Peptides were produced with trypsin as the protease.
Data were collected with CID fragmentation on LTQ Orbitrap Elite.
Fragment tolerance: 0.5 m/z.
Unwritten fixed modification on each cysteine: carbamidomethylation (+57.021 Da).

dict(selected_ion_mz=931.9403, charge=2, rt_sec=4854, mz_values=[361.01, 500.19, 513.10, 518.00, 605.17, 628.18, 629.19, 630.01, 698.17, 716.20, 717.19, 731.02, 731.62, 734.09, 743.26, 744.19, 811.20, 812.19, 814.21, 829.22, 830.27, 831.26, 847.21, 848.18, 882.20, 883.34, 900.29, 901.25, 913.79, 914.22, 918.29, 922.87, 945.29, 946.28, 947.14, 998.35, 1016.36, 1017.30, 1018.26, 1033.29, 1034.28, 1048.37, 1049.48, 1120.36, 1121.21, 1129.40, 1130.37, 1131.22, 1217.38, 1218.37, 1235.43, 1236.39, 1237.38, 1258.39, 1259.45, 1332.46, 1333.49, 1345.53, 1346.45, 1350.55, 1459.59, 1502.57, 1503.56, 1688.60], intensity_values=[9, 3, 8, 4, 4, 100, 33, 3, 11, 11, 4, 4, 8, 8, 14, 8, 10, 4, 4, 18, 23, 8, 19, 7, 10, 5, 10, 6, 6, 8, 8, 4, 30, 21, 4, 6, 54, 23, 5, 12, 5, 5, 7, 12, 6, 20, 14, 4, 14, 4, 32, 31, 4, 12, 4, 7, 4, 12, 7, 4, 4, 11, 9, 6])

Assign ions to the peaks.
361.01 [y2 +WR], 628.18 [y5 +PGL], 743.26 [y6 +D], 830.27 [y7 +S], 945.29 [y8 +D], 1016.36 [y9 +A], 1129.40 [y10 +I], 1258.39 [y11 +E], 1345.53 [y12 +S], 518.00 [b5], 605.17 [b6 +S], 734.09 [b7 +E], 847.21 [b8 +I], 918.29 [b9 +A], 1033.29 [b10 +D], 1120.36 [b11 +S], 1235.43 [b12 +D], 1332.46 [b13 +P], 1502.57 [b15 +GL], 1688.60 [b16 +W], 513.10 [y4-H2O], 998.35 [y9-H2O], 500.19 [b5-H2O], 716.20 [b7-H2O], 829.22 [b8-H2O], 900.29 [b9-H2O], 1217.38 [b12-H2O], 922.87 [prec-H2O²⁺], 629.19 [y5 M+1], 744.19 [y6 M+1], 831.26 [y7 M+1], 848.18 [b8 M+1], 901.25 [b9-H2O M+1], 946.28 [y8 M+1], 1017.30 [y9 M+1], 1034.28 [b10 M+1], 1121.21 [b11 M+1], 1130.37 [y10 M+1], 1259.45 [y11 M+1], 1333.49 [b13 M+1], 1346.45 [y12 M+1], 1503.56 [b15 M+1]

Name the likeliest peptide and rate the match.
- STSELSEIADSDPGLWR: 99%

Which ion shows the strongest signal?
The peak at m/z 628.18 is the ion y5, which here means the last 5 residues (PGLWR), charge 1+.

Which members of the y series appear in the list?
y2, y5, y6, y7, y8, y9, y10, y11 and y12.

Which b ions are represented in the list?
b5, b6, b7, b8, b9, b10, b11, b12, b13, b15 and b16.